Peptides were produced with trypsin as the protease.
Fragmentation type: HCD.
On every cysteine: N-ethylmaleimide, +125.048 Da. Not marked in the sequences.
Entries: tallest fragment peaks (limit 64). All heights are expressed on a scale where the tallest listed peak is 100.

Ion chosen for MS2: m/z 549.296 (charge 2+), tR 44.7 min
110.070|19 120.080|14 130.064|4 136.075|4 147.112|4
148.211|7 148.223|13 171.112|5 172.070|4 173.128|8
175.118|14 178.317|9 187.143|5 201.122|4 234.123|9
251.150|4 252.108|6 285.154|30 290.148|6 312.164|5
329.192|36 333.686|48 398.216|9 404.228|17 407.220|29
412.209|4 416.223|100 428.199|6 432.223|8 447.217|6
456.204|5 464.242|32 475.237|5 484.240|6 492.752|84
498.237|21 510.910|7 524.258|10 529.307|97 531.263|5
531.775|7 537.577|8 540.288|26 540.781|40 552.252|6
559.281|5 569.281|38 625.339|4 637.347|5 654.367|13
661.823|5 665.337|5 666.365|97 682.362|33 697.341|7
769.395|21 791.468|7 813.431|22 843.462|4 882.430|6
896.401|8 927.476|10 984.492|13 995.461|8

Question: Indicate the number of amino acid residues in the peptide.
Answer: It contains 10 residues.

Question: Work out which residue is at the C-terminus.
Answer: Arginine [R].

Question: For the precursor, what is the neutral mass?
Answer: Mass (neutral) 1096.577 Da, computed as (m/z − 1.00728) × 2.

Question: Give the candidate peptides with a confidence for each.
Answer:
1. IGNFHLSPGR, secure, 99%

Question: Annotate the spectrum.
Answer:
| m/z | ion |
|---|---|
| 416.223 | y4 |
| 529.307 | y5 |
| 666.365 | y6 |
| 492.752 | y9++ |
| 333.686 | y6++ |
| 540.781 | precursor-NH3++ |
| 569.281 | b5 |
| 329.192 | y3 |
| 682.362 | b6 |
| 464.242 | y8++ |
| 285.154 | b3 |
| 407.220 | y7++ |
| 540.288 | precursor-H2O++ |
| 813.431 | y7 |
| 769.395 | b7 |
| 110.070 | Imm-H |
| 404.228 | a4 |
| 120.080 | Imm-F |
| 175.118 | y1 |
| 984.492 | y9 |
| 654.367 | a6 |
| 927.476 | y8 |
| 398.216 | y4-H2O |
| 173.128 | int. LS-CO |
| 432.223 | b4 |
| 484.240 | y9-NH3++ |
| 552.252 | b5-NH3 |
| 171.112 | b2 |
| 312.164 | y3-NH3 |
| 665.337 | b6-NH3 |
| 201.122 | int. LS |
| 251.150 | int. HL |
| 172.070 | int. GN |

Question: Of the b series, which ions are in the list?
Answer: b2, b3, b4, b5, b6 and b7.

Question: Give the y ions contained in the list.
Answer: y1, y3, y4, y5, y6, y7, y8 and y9.

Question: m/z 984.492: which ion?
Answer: m/z 984.492 is due to y9, that is, the last 9 residues (GNFHLSPGR), charge 1+.